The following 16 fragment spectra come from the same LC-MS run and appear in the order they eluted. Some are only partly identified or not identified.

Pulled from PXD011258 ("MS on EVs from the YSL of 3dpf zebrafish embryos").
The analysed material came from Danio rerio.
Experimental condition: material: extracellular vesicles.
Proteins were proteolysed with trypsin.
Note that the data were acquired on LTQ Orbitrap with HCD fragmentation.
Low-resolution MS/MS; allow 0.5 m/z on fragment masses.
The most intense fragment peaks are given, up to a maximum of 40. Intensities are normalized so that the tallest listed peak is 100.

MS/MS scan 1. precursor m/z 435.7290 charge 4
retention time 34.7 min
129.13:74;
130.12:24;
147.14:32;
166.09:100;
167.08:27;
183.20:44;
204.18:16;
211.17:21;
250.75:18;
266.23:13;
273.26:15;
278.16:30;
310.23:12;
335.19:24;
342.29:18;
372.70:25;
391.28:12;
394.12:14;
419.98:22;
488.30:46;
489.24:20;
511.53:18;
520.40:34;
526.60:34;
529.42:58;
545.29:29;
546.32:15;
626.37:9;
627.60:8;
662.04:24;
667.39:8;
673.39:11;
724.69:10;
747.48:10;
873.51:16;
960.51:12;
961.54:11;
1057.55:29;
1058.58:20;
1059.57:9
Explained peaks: no assignments
Ranking: not identified

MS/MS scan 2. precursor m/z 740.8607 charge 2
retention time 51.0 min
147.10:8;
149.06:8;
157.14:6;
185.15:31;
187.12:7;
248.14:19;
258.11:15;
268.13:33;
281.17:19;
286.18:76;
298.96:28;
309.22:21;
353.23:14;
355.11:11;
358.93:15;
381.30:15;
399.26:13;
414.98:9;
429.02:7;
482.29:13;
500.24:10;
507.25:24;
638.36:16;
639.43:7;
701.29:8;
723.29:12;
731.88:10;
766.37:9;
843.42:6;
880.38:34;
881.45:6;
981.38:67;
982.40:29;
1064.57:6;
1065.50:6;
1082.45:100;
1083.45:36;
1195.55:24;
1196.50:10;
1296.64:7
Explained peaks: 147.10 y1, 157.14 a2, 185.15 b2, 248.14 y2, 258.11 a3, 268.13 b3-H2O, 286.18 b3, 381.30 b4-H2O, 399.26 b4, 482.29 b5-H2O, 500.24 b5, 507.25 y4, 638.36 y5, 639.43 y5 iso1, 731.88 parent-H2O^2, 766.37 y6, 843.42 b8, 880.38 y7, 881.45 y7 iso1, 981.38 y8, 982.40 y8 iso1, 1064.57 y9-H2O, 1065.50 y9-NH3, 1082.45 y9, 1083.45 y9 iso1, 1195.55 y10, 1196.50 y10 iso1, 1296.64 y11
Ranking:
1) [Delta:H(2)C(2)]-TGTLTTNQMC[Carbamidomethyl]VTK, probability 0.85
Modifications: an acetaldehyde adduct on the N-terminus and carbamidomethylation on C10 | Monoisotopic mass: 1479.7062 Da | Order not shown by the fragments: T1-G2, C10-V11

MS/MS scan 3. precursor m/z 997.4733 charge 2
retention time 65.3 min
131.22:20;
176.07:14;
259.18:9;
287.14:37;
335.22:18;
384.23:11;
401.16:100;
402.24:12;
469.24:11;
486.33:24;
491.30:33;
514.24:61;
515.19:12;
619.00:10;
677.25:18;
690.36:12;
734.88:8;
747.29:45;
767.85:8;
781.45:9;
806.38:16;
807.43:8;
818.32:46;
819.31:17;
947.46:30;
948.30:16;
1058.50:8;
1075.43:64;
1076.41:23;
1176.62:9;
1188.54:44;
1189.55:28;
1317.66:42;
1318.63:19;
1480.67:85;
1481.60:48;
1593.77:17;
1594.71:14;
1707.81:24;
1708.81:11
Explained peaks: 259.18 a2, 287.14 b2, 335.22 y2, 384.23 b3-NH3, 401.16 b3, 402.24 b3 iso1, 486.33 a4, 491.30 y4, 514.24 b4, 515.19 b4 iso1, 677.25 b5, 690.36 y6, 747.29 y7, 806.38 b6, 807.43 b6 iso1, 818.32 y8, 819.31 y8 iso1, 947.46 y9, 948.30 y9 iso1, 1058.50 y10-NH3, 1075.43 y10, 1076.41 y10 iso1, 1176.62 b9, 1188.54 y11, 1189.55 y11 iso1, 1317.66 y12, 1318.63 y12 iso1, 1480.67 y13, 1481.60 y13 iso1, 1593.77 y14, 1594.71 y14 iso1, 1707.81 y15, 1708.81 y15 iso1
Ranking:
1) [Carbamidomethyl]-TQNIYELQEAGAQGVC[Carbamidomethyl]R, probability 0.65

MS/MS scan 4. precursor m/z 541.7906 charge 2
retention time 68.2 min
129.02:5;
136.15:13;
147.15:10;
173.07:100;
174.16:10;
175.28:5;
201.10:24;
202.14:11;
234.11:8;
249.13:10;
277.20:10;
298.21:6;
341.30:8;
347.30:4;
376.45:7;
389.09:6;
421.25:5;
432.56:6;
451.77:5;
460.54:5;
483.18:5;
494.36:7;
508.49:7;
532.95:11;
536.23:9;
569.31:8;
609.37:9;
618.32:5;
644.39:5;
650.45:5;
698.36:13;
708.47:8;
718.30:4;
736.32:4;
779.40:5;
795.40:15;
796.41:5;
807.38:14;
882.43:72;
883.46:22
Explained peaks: 129.02 y1-H2O, 147.15 y1, 173.07 a2, 201.10 b2, 234.11 y2, 347.30 y3, 494.36 y4, 532.95 parent-H2O^2, 609.37 y5, 708.47 y6, 718.30 b7-H2O, 736.32 b7, 795.40 y7, 796.41 y7 iso1, 882.43 y8, 883.46 y8 iso1
Ranking:
1) SLSSVDFISK, probability 0.99
Modifications: none | Monoisotopic mass: 1081.5655 Da | Source protein: Apolipoprotein Bb, tandem duplicate 1 isoform X1 (apobb.1, A0A8M2B7H0) | Order not shown by the fragments: S1-L2

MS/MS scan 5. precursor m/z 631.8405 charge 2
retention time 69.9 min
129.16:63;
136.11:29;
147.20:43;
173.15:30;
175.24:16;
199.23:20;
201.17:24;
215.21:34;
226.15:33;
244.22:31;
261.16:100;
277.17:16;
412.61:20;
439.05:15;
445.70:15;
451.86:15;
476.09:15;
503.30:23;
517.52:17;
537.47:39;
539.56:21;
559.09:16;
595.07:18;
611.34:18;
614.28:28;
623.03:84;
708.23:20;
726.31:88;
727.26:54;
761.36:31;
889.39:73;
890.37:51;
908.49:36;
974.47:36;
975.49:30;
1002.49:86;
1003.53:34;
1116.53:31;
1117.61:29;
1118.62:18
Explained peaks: no assignments
Ranking: no reliable match

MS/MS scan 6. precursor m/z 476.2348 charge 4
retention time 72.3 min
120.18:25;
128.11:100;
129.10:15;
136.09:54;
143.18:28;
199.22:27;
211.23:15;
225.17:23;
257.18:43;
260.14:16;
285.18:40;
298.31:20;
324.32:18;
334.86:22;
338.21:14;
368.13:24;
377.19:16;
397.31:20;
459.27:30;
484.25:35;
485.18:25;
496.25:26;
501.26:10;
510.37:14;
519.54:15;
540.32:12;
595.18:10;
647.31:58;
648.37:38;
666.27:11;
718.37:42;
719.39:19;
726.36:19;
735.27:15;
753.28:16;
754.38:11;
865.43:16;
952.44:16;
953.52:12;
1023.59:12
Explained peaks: 120.18 immonium F, 128.11 a1, 136.09 immonium Y, 143.18 b2^2, 199.22 y3^2, 257.18 a2, 260.14 y2, 285.18 b2, 324.32 y5^2, 397.31 y3, 484.25 y4, 496.25 b4, 510.37 b9-H2O^2, 519.54 b9^2, 647.31 y5, 718.37 y6, 719.39 y6 iso1, 753.28 b13^2, 865.43 y7, 952.44 y8, 953.52 y8 iso1, 1023.59 y9
Ranking:
1) [Acetyl]-IEPNM[Oxidation]HVASFAYSHIK, probability 0.80

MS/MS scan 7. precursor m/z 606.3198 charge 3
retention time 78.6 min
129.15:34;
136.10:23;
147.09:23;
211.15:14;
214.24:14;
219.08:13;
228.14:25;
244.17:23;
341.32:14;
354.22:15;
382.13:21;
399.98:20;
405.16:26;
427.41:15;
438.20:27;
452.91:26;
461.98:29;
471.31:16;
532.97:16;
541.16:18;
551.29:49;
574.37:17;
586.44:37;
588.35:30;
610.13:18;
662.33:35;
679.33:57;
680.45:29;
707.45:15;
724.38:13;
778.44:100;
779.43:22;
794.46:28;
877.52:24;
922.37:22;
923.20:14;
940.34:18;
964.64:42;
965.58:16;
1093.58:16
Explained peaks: 129.15 y1-H2O or a1, 136.10 immonium Y, 147.09 y1, 382.13 b3-H2O, 427.41 b7^2, 438.20 y3, 551.29 y4, 662.33 y5-NH3, 679.33 y5, 680.45 y5 iso1, 724.38 b6, 778.44 y6, 779.43 y6 iso1, 877.52 y7, 922.37 b8-H2O, 923.20 b8-H2O iso1, 940.34 b8, 964.64 y8, 965.58 y8 iso1, 1093.58 y9
Ranking:
1) [Acetyl]-NKDPLNESVVQLYQK, probability 0.65

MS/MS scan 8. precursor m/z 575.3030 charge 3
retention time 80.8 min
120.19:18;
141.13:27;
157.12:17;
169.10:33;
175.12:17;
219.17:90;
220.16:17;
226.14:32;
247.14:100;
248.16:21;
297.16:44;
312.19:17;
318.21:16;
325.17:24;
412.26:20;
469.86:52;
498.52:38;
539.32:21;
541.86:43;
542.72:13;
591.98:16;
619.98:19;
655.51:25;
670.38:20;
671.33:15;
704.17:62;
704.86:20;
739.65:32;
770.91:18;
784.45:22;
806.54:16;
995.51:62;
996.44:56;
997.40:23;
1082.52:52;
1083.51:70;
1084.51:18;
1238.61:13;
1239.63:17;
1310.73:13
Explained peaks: 120.19 immonium F, 157.12 y1-H2O, 175.12 y1, 219.17 a2, 247.14 b2, 312.19 y2, 318.21 b3, 498.52 y8^2, 539.32 y4, 541.86 y9^2, 619.98 y11^2, 655.51 y12^2, 670.38 y5, 704.17 y13^2, 739.65 y14^2, 995.51 y8, 1082.52 y9, 1238.61 y11
Ranking:
1) VFAPAGVSPT[Formyl]VMNLHR, probability 0.85
Modifications: formylation on T10 | Monoisotopic mass: 1722.8876 Da | Order not shown by the fragments: V1-F2, G6-V7, P9-V11, N13-L14

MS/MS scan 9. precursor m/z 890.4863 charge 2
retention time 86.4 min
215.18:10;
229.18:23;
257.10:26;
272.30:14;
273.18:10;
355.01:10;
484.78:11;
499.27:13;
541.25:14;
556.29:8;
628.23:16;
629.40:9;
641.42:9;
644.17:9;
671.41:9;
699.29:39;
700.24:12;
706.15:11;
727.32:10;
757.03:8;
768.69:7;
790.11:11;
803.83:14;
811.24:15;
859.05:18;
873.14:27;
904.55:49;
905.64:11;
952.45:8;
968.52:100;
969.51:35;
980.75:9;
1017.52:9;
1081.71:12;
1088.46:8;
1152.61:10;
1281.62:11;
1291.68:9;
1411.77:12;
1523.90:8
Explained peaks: 229.18 a2, 257.10 b2, 272.30 y2, 484.78 y9^2, 499.27 b4, 541.25 y10^2, 628.23 b5, 641.42 y6 or y12^2, 671.41 a6, 699.29 b6, 700.24 b6 iso1, 706.15 y13^2, 968.52 y9, 969.51 y9 iso1, 1081.71 y10, 1152.61 y11, 1281.62 y12, 1523.90 y14
Ranking:
1) [Acetyl]-TIIEEAIPMVSGPKPR, probability 0.85
Modifications: acetylation on the N-terminus | Monoisotopic mass: 1778.9601 Da | Source protein: Vitellogenin 7 precursor (vtg7, A3KMS4) | Order not shown by the fragments: T1-I2, P8-K14, P15-R16

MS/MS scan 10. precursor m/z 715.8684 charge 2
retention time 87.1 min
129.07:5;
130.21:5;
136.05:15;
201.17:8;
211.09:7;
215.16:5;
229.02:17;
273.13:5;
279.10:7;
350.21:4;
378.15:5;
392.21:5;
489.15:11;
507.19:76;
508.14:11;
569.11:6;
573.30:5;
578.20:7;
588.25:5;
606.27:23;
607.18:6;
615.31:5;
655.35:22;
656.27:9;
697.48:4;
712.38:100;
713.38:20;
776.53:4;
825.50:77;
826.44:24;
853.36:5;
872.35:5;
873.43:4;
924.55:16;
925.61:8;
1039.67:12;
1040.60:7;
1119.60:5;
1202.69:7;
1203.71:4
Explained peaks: 136.05 immonium Y, 201.17 a2, 211.09 b2-H2O, 229.02 b2, 392.21 b3, 489.15 b4-H2O, 507.19 b4, 508.14 b4 iso1, 578.20 a5, 588.25 b5-H2O, 606.27 b5, 607.18 b5 iso1, 655.35 y6, 656.27 y6 iso1, 712.38 y7, 713.38 y7 iso1, 776.53 b7, 825.50 y8, 826.44 y8 iso1, 873.43 b8, 924.55 y9, 925.61 y9 iso1, 1039.67 y10, 1040.60 y10 iso1, 1202.69 y11, 1203.71 y11 iso1
Ranking:
1) [Acetyl]-ADYDVIGPQALAR, probability 0.85
Modifications: acetylation on the N-terminus | Monoisotopic mass: 1429.7201 Da | Source protein: Embryonic 1 beta-globin (hbbe1.3, O93548) | Order not shown by the fragments: A1-D2, Q9-R13

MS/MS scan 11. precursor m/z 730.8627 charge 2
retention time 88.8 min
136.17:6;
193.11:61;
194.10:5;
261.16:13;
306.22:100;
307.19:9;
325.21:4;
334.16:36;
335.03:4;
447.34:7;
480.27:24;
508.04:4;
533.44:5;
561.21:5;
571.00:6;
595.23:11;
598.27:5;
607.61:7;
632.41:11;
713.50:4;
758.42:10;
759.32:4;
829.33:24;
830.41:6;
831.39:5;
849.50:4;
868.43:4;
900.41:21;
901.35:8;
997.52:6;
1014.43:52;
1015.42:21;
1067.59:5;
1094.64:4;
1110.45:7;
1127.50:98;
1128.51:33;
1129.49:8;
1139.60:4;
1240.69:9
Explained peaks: 136.17 immonium Y, 193.11 a1, 306.22 a2, 334.16 b2, 447.34 b3, 480.27 y4, 533.44 a4, 561.21 b4, 595.23 y5, 632.41 b5, 758.42 y6, 759.32 y6 iso1, 829.33 y7, 830.41 y7 iso1, 849.50 b7-NH3, 900.41 y8, 901.35 y8 iso1, 997.52 y9-NH3, 1014.43 y9, 1015.42 y9 iso1, 1110.45 y10-NH3, 1127.50 y10, 1128.51 y10 iso1, 1139.60 b10, 1240.69 y11
Ranking:
1) [Carbamidomethyl]-YILNAAYDTGFR, probability 0.85
Modifications: carbamidomethylation on the N-terminus | Monoisotopic mass: 1459.7096 Da | Source protein: Vitellogenin 4 precursor (vtg4, A0A8M1NAN4) | Order not shown by the fragments: T9-G10, F11-R12

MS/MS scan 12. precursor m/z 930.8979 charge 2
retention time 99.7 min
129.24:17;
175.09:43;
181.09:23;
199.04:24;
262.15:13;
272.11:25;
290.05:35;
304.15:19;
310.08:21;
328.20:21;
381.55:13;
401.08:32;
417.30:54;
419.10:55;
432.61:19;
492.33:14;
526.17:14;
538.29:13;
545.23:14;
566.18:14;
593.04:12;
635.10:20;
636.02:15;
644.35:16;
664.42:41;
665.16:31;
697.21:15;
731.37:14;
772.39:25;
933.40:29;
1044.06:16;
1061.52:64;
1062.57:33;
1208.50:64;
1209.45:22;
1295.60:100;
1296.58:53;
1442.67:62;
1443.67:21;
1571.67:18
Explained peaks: 175.09 y1, 262.15 a2, 272.11 b2-H2O, 290.05 b2, 304.15 y2, 401.08 b3-H2O, 417.30 y3, 419.10 b3, 538.29 a4, 566.18 b4, 635.10 b5-H2O, 644.35 y5, 772.39 y6, 1061.52 y8, 1062.57 y8 iso1, 1208.50 y9, 1209.45 y9 iso1, 1295.60 y10, 1296.58 y10 iso1, 1442.67 y11, 1443.67 y11 iso1, 1571.67 y12
Ranking:
1) [Acetyl]-SC[Carbamidomethyl]EFSFEC[Carbamidomethyl]QNILER, probability 0.90
Modifications: acetylation on the N-terminus, carbamidomethylation on C2 and carbamidomethylation on C8 | Monoisotopic mass: 1859.7818 Da | Source protein: Beta-crystallin A2 (cryba2b, Q45FX9) | Order not shown by the fragments: S1-C2, E7-C8, N10-I11

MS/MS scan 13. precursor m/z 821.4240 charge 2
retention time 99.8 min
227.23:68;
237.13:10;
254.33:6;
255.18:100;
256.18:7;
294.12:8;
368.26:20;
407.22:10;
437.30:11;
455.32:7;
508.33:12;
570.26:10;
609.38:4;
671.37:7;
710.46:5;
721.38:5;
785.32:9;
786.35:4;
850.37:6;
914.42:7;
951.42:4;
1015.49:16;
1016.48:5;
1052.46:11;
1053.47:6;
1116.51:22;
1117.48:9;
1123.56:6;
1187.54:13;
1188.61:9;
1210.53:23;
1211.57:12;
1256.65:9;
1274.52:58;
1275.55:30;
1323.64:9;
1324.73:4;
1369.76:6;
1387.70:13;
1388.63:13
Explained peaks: 227.23 a2, 237.13 b2-H2O, 255.18 b2, 294.12 y2, 368.26 b3, 407.22 y3, 437.30 b4-H2O, 455.32 b4, 508.33 b5-H2O, 570.26 y4, 609.38 b6-H2O, 671.37 y5, 710.46 b7-H2O, 785.32 y6, 786.35 y6 iso1, 914.42 y7, 1015.49 y8, 1016.48 y8 iso1, 1116.51 y9, 1117.48 y9 iso1, 1187.54 y10, 1188.61 y10 iso1, 1256.65 y11-H2O, 1274.52 y11, 1275.55 y11 iso1, 1369.76 y12-H2O, 1387.70 y12, 1388.63 y12 iso1
Ranking:
1) [Acetyl]-VLISATTENTYLM[Oxidation]K, probability 0.75

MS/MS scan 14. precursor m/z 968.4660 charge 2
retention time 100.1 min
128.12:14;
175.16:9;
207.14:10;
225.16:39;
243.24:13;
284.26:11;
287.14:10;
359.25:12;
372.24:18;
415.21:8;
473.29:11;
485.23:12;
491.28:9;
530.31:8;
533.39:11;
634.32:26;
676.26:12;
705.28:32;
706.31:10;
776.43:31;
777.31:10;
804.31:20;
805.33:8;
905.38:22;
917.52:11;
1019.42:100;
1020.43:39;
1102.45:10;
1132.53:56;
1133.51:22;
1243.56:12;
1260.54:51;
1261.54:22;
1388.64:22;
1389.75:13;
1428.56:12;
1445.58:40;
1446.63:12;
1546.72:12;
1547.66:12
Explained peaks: 128.12 a1, 175.16 y1, 225.16 b2-H2O, 243.24 b2, 359.25 y3, 372.24 b3-H2O, 473.29 b4-H2O, 491.28 b4, 530.31 b5-H2O, 634.32 y5, 676.26 b6, 705.28 y6, 706.31 y6 iso1, 776.43 y7, 777.31 y7 iso1, 804.31 b7, 805.33 b7 iso1, 905.38 y8, 917.52 b8, 1019.42 y9, 1020.43 y9 iso1, 1132.53 y10, 1133.51 y10 iso1, 1243.56 y11-NH3, 1260.54 y11, 1261.54 y11 iso1, 1388.64 y12, 1389.75 y12 iso1, 1428.56 y13-NH3, 1445.58 y13, 1446.63 y13 iso1, 1546.72 y14, 1547.66 y14 iso1
Ranking:
1) [Acetyl]-LSFTGQQINEAAC[Carbamidomethyl]DLAR, probability 0.80

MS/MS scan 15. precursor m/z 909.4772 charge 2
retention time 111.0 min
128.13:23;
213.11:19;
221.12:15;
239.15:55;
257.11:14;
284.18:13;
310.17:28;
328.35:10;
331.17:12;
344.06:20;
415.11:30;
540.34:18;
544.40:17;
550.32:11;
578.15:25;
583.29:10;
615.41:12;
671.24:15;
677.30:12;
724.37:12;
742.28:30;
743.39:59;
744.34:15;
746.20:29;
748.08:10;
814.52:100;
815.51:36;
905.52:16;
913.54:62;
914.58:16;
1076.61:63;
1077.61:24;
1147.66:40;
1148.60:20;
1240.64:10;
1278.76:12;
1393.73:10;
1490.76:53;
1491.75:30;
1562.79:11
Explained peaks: 128.13 a1, 239.15 b2-H2O, 257.11 b2, 310.17 b3-H2O, 328.35 b3, 331.17 y3, 540.34 b5, 544.40 y5, 615.41 y6, 671.24 b6, 724.37 b7-H2O, 742.28 b7, 743.39 y8, 744.34 y8 iso1, 746.20 y15^2, 814.52 y9, 815.51 y9 iso1, 905.52 b8, 913.54 y10, 914.58 y10 iso1, 1076.61 y11, 1077.61 y11 iso1, 1147.66 y12, 1148.60 y12 iso1, 1278.76 y13, 1393.73 y14, 1490.76 y15, 1491.75 y15 iso1
Ranking:
1) [Acetyl]-ITAPDMAYVAGAANVAIK, probability 0.70

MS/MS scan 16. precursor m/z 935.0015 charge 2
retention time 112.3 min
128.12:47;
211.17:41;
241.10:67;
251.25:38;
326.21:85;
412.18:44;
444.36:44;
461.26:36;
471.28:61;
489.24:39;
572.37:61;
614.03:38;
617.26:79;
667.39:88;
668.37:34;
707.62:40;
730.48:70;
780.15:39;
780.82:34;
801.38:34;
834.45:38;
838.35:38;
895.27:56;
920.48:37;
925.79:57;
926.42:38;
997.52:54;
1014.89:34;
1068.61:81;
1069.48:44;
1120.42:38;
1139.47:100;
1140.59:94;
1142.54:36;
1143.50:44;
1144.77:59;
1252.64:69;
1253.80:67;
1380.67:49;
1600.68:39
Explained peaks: 128.12 a1, 241.10 a2, 251.25 b2-H2O, 326.21 b3, 444.36 y4, 471.28 b4-H2O, 489.24 b4, 572.37 y5, 617.26 b5, 730.48 b6, 801.38 b7, 834.45 y7, 925.79 parent-H2O^2, 997.52 y8, 1068.61 y9, 1069.48 y9 iso1, 1139.47 y10, 1252.64 y11, 1253.80 y11 iso1, 1380.67 y12, 1600.68 y14
Ranking:
1) [Acetyl]-LLGYQLAAYFDKPTAR, probability 0.90
Modifications: acetylation on the N-terminus | Monoisotopic mass: 1867.9832 Da | Order not shown by the fragments: L1-L2, F10-D11, P13-R16